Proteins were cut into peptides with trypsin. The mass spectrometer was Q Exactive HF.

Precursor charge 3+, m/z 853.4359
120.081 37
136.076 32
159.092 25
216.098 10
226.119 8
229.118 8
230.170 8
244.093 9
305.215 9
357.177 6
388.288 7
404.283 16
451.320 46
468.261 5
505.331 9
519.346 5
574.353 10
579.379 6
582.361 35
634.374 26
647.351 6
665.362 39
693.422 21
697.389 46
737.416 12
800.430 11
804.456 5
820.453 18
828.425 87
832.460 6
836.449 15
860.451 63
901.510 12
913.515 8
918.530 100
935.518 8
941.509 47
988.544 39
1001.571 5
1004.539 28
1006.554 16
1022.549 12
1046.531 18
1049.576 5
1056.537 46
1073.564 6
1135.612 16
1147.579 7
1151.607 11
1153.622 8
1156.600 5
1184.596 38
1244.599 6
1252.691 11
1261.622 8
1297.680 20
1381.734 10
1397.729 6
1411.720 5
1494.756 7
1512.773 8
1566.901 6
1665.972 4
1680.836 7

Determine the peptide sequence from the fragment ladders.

A neutral mass of 2557.286 Da follows from the precursor at m/z 853.4359 with charge 3+.

Reading the y ions from the C-terminus, with water plus a proton (19.018) as the start:
y1 451.320: +432.302 = K(+304.21)
y2 582.361: +131.041 = M
y3 697.389: +115.028 = D
y4 860.451: +163.062 = Y
y5 1046.531: +186.080 = W
y6 1147.579: +101.048 = T
y7 1261.622: +114.043 = N
From the end of the y ladder to the whole peptide (MH+): 1296.67 = an unread stretch

The b-ion series, read from the N-terminus, with a start of 1.007 (one proton):
b1 404.283: +403.276 = V with the terminal +304.21
b2 505.331: +101.048 = T
b3 665.362: +160.031 = C(+57.02)
b4 828.425: +163.063 = Y
b5 941.509: +113.084 = L/I
b6 1056.537: +115.028 = D
b7 1184.596: +128.059 = Q
b8 1297.680: +113.084 = L/I
b9 1411.720: +114.040 = N
b10 1512.773: +101.053 = T

The matched sequence, [+304.2071]-VTC[+57.0215]YIDQLNTWYDMK[+304.2071], has a theoretical mass of 2557.284 Da. Note that the steps do not separate L from I.

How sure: high, 99%
Fragment matches:
828.425,b(4)
860.451,y(4)
941.509,b(5)
697.389,y(3)
451.320,y(1)
1056.537,b(6)
665.362,b(3)
1184.596,b(7)
582.361,y(2)
136.076,immonium Y
159.092,immonium W
1297.680,b(8)
1046.531,y(5)
404.283,b(1)
800.430,a(4)
216.098,internal-NT
244.093,internal-DQ
305.215,cleaved tag
505.331,b(2)
913.515,a(5)
229.118,internal-ID
1261.622,y(7)
1512.773,b(10)
1494.756,b(10)-H2O
1680.836,b(11)-H2O
1147.579,y(6)
647.351,b(3)-H2O
1244.599,y(7)-NH3
357.177,internal-IDQ
1156.600,a(7)
1411.720,b(9)
Probably mixed in: [+304.2071]-TIDWVSFVEIM[+15.9949]PQNQK[+304.2071], charge 3, m/z 853.80; its peaks: b(2) 519.346, y(2) 579.379, b(3) 634.374, y(3) 693.422, b(4) 820.453, y(5) 918.530, b(6) 1006.554, b(7) 1153.622, b(8) 1252.691, b(9) 1381.734